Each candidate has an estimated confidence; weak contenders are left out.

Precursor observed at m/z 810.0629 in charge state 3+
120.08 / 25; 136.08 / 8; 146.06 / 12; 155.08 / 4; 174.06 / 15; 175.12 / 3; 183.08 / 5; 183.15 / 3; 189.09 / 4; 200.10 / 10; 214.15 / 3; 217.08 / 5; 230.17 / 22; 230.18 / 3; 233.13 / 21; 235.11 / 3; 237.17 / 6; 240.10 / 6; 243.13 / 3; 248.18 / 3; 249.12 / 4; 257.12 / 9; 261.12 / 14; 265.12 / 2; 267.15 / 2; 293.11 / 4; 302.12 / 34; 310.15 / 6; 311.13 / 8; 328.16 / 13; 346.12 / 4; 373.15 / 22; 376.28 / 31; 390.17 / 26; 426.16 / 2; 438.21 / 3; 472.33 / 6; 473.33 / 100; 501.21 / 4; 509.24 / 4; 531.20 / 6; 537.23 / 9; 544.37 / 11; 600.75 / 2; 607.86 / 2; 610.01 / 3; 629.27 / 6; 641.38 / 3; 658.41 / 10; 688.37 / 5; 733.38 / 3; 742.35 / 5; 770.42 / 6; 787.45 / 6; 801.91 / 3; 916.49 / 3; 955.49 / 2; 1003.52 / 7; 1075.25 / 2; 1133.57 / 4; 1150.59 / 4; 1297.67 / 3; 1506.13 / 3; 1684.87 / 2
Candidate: [+42.0106]-MQAQQLPYEFFSEENAPK[+229.1629] [almost certain]
Calculated monoisotopic mass: 2427.1620 Da; Precursor error: +2.0 ppm; Explained intensity: 83%; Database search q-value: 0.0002; Source protein: Son of sevenless homolog 1 (Drosophila) (Sos1, A6H9Q3); Protein positions: 1-18; Measured neutral mass: 2427.167 Da
Peaks accounted for:
120.08: Imm-F
136.08: Imm-Y
146.06: a1
174.06: b1
189.09: internal SE-CO
200.10: internal QA
217.08: internal SE
230.17: whole tag
233.13: internal PY-CO
235.11: internal FS
237.17: y2 2+
257.12: internal QQ
261.12: internal PY
265.12: internal YE-CO
293.11: internal YE
302.12: b2
328.16: internal QAQ
346.12: internal SEE
373.15: b3
376.28: y1
390.17: internal PYE
473.33: y2
501.21: b4
537.23: internal PYEF
544.37: y3
629.27: b5
641.38: y4-NH3
658.41: y4
742.35: b6
770.42: y5-NH3
787.45: y5
916.49: y6
955.49: y14-H2O 2+
1003.52: y7
1133.57: y8-NH3
1150.59: y8
1297.67: y9

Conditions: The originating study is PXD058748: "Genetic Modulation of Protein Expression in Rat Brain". This sample is of Rattus norvegicus origin. Sample details: material: whole brain. The protein sample was treated with trypsin for digestion. Acquisition: HCD on Orbitrap Fusion.